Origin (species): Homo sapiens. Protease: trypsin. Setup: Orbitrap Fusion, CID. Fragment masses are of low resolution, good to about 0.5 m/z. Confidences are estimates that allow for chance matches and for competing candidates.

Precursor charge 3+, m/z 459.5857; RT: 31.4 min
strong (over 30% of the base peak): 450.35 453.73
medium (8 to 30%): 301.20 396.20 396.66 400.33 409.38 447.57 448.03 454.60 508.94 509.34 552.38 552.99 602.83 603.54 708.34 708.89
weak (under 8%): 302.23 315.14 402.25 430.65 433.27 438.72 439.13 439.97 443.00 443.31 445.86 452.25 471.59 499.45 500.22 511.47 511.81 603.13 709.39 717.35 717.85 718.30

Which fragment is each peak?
[(453.73, "p-H2O(3+)"), (301.20, "y3"), (508.94, "y9(2+)"), (552.38, "y10(2+)"), (400.33, "y4"), (602.83, "y11(2+)"), (499.45, "y5")]

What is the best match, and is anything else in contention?
GDTSIKFEVVPGK (prob. 99%)

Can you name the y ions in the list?
y3, y4, y5, y9, y10 and y11.